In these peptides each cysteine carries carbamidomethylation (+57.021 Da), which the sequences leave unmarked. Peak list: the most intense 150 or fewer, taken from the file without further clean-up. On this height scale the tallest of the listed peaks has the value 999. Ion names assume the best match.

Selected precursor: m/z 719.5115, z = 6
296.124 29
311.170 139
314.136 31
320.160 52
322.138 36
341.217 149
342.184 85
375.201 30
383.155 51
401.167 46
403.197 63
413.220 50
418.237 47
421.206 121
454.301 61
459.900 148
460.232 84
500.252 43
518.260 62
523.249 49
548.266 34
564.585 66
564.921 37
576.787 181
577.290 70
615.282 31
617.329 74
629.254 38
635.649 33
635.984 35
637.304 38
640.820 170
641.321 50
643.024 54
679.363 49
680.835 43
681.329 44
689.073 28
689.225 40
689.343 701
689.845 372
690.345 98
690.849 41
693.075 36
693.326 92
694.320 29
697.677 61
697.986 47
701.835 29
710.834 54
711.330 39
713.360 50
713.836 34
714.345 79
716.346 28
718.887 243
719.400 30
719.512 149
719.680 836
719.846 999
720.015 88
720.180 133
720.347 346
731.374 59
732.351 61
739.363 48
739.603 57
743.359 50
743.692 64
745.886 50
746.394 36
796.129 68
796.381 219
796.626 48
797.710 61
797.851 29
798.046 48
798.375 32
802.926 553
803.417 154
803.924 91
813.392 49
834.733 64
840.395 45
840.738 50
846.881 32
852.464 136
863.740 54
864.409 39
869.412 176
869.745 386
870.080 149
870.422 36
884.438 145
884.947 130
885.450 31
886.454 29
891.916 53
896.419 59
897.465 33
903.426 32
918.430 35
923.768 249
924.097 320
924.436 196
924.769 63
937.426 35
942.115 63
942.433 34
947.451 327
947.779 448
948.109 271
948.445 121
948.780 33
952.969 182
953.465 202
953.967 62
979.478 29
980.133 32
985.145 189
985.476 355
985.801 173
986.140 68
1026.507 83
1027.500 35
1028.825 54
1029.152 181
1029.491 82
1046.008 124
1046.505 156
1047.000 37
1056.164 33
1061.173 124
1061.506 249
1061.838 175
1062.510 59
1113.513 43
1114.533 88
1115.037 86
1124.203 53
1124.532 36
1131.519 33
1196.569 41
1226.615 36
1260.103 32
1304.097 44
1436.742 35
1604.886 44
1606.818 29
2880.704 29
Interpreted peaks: y12++ at 689.343 | y23+++ M+1 at 947.779 | y21+++ M+1 at 869.745 | y12++ M+1 at 689.845 | y24+++ M+1 at 985.476 | y23+++ at 947.451 | y22+++ M+1 at 924.097 | y23+++ M+2 at 948.109 | y26+++ M+1 at 1061.506 | y22+++ at 923.768 | y16++ M+1 at 953.465 | y22+++ M+2 at 924.436 | y24+++ at 985.145 | y16++ at 952.969 | y10++ at 576.787 | y25+++ M+1 at 1029.152 | y21+++ at 869.412 | y26+++ M+2 at 1061.838 | y11++ at 640.820 | y17++ M+1 at 1046.505 | p^6 at 719.512 | y21+++ M+2 at 870.080 | y12+++ at 459.900 | y15++ at 884.438 | int. PVN at 311.170 | y15++ M+1 at 884.947 | y17++ at 1046.008 | y26+++ at 1061.173 | b4+ at 421.206 | y23+++ M+3 at 948.445 | y12++ M+2 at 690.345 | y18++ at 1114.533 | y18++ M+1 at 1115.037 | int. PML at 342.184 | y12+++ M+1 at 460.232 | y25+++ M+2 at 1029.491 | b7-NH3+ at 714.345 | b6+ at 617.329 | y10++ M+1 at 577.290 | y18+++ M+1 at 743.692 | y22+++ M+3 at 924.769 | b4-H2O+ at 403.197 | y16++ M+2 at 953.967 | b5+ at 518.260 | y17+++ at 697.677 | y19+++ at 797.710 | b7+ at 731.374 | y25+++ at 1028.825 | b3+ at 320.160 | y13++ at 745.886 | int. PMLA at 413.220 | b7-H2O+ at 713.360 | y11++ M+1 at 641.321 | y18+++ at 743.359 | int. PVNPD at 523.249 | y6+ at 679.363 | y19+++ M+1 at 798.046 | y7++ at 418.237 | int. PDTS at 401.167 | y20+++ at 840.395 | b11-H2O+ at 1113.513 | y12-NH3++ at 680.835 | b5-H2O+ at 500.252 | y12++ M+3 at 690.849 | y17++ M+2 at 1047.000 | int. GYT at 322.138 | y13++ M+1 at 746.394 | y21+++ M+3 at 870.422 | y16+++ M+1 at 635.984 | b11+ at 1131.519 | y16+++ at 635.649 | y20++ at 1260.103 | b23+++ at 903.426 | y19+++ M+2 at 798.375 | y15++ M+2 at 885.450 | int. PDT at 314.136 | int. PDT-H2O at 296.124
Peptide candidates:
  VGYTPVNPDTSPMLAYSQYHWHYNLPQGMERPHGVNR - secure, 99%
Chemical formula: C193H279N55O55S2
Error: +2.0 ppm
Backbone bonds with an ion: 24 of 36
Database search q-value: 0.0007
Observed mass: 4311.025 Da
Termini: one end was not made by the enzyme
Stretches of unproven order: V1-Y3, P8-S11, G28-E30, P32-R37

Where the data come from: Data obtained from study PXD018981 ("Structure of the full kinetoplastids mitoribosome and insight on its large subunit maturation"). Species in the dataset: Leishmania tarentolae and Trypanosoma cruzi cruzi. Enzyme: trypsin. Instrument = Q Exactive.